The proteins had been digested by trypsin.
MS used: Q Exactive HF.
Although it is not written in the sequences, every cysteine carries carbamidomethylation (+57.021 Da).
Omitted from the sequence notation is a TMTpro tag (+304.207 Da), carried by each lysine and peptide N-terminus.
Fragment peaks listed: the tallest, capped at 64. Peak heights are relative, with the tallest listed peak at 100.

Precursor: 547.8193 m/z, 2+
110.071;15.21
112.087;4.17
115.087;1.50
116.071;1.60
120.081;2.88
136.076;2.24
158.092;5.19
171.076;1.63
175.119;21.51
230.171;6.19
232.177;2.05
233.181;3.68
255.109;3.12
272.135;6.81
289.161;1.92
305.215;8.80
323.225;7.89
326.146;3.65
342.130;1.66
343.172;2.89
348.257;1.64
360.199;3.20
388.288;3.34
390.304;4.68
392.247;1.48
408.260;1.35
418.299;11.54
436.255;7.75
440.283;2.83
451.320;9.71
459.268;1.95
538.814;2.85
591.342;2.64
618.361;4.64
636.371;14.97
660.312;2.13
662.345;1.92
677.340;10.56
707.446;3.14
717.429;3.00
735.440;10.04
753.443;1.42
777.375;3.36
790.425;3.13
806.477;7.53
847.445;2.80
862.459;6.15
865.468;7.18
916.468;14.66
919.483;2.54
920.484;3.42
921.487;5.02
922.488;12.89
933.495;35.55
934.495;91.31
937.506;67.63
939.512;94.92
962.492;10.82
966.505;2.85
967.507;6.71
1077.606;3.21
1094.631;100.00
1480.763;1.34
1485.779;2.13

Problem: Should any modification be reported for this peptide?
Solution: The answer is no.

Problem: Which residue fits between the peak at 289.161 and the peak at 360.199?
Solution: Difference 71.038, in line with alanine (A) (residue mass 71.037).

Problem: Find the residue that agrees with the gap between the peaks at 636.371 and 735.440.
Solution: The two peaks differ by 99.069; this matches valine (V), residue mass 99.068.

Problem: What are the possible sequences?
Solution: IMSVANR
Reliability: 0.99

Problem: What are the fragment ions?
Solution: 112.087: imm R-NH3, 158.092: y1-NH3, 175.119: y1, 272.135: y2-NH3, 289.161: y2, 305.215: whole tag, 343.172: y3-NH3, 360.199: y3, 390.304: a1, 418.299: b1, 459.268: y4, 538.814: precursor-H2O++, 618.361: b3-H2O, 636.371: b3, 660.312: y6-NH3, 677.340: y6, 707.446: a4, 717.429: b4-H2O, 735.440: b4, 806.477: b5, 1094.631: precursor

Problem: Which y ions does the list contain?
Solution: y1, y2, y3, y4 and y6.

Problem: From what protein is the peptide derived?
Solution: Triple functional domain protein (Trio, F1M0Z1), residues 401 to 407.

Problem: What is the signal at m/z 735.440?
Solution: Peak m/z 735.440 -> b4: the first 4 residues (IMSV), charge 1+.